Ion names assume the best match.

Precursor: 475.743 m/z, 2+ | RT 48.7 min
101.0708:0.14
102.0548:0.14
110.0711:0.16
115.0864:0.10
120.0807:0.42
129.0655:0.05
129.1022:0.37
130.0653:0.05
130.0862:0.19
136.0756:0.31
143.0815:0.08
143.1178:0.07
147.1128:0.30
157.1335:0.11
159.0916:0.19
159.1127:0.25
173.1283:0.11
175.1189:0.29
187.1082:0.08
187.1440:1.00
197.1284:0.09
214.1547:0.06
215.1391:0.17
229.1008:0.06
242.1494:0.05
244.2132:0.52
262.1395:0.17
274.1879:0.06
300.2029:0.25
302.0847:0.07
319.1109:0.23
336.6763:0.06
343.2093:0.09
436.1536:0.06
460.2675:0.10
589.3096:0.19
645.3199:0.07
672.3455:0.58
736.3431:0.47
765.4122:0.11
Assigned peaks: immonium E = 102.0548 | immonium W = 159.0916 | y1+ = 175.1189 | a2+ = 187.1440 | b2-H2O+ = 197.1284 | b2+ = 215.1391 | y2+ = 274.1879 | y3+ = 460.2675 | y4+ = 589.3096 | y5-CH4SO+ = 672.3455 | y5+ = 736.3431
Peptide candidates:
- TIM(+15.99)EWVR: 0.99
PTMs: oxidation on M3
Formula: C42H67N11O12S
Monoisotopic mass: 949.4691 Da
Source protein: Cleavage and polyadenylation specificity factor subunit 2 (EHI_033130, C4M6Y0)
Position in protein: 90-96
Organism: Entamoeba histolytica
Observed mass: 949.471 Da

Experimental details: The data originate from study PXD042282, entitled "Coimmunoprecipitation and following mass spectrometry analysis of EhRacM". The sample material stems from Entamoeba histolytica HM-1:IMSS. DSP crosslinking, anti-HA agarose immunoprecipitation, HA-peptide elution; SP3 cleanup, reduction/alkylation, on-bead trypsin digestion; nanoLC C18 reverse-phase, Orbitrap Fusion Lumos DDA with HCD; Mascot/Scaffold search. Recorded for this sample: strain: HM-1:IMSS; material: trophozoites; genotype: empty vector (pEhEx-HA mock); treatment: DSP crosslinking; medium: BIS medium; extract: anti-HA co-immunoprecipitation eluate. Proteolytic enzyme: trypsin. The data come from Orbitrap Fusion Lumos.